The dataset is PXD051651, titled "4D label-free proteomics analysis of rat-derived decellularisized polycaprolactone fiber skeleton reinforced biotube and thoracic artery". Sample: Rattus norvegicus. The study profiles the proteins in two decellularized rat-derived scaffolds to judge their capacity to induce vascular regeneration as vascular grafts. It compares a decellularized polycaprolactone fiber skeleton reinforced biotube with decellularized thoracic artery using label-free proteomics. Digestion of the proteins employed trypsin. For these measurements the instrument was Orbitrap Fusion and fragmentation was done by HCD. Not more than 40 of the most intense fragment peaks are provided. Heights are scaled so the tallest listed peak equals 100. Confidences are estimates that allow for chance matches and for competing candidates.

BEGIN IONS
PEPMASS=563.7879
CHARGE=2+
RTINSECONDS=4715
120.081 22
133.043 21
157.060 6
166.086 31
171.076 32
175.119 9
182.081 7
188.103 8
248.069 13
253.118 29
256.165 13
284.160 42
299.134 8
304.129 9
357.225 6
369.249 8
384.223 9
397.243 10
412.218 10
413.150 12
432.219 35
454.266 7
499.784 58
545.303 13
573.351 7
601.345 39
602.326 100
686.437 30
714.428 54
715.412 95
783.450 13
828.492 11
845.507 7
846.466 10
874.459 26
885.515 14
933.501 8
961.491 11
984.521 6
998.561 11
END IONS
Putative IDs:
  SRLPFIC[Carbamidomethyl]SF	0.99
Modifications: carbamidomethylation on C7 | Share of listed intensity explained: 36% | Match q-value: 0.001 | From protein: Proteoglycan 3 (Predicted) (Prg3, A6HMS6) | Protein positions: 217-225
Identified fragments: 166.086 -> y1 +F | 253.118 -> y2 +S | 413.150 -> y3 +C[Carbamidomethyl] | 357.225 -> b3 +SRL | 601.345 -> b5 +PF | 714.428 -> b6 +I | 874.459 -> b7 +C[Carbamidomethyl] | 961.491 -> b8 +S | 573.351 -> a5 | 686.437 -> a6 | 846.466 -> a7 | 933.501 -> a8 | 120.081 -> imm. F | 133.043 -> imm. C(cam)